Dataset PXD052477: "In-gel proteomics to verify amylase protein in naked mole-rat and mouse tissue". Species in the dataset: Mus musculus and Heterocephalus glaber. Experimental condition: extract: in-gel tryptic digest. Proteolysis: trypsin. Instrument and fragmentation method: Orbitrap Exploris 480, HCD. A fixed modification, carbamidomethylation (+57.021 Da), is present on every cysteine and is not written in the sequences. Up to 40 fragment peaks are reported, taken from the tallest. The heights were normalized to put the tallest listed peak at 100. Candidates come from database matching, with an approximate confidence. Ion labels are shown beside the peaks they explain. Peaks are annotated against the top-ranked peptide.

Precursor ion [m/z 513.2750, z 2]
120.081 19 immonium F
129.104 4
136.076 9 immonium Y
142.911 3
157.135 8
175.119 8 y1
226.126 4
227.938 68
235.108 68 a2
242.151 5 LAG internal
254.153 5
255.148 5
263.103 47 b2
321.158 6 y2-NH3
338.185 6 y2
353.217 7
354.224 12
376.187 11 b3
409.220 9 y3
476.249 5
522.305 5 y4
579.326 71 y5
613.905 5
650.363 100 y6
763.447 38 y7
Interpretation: DFLAGLAYR (99%)
Calculated monoisotopic mass: 1024.5342 Da
Mass error: +1.2 ppm
Matched intensity: 76%
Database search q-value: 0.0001
Neutral mass: 1024.535 Da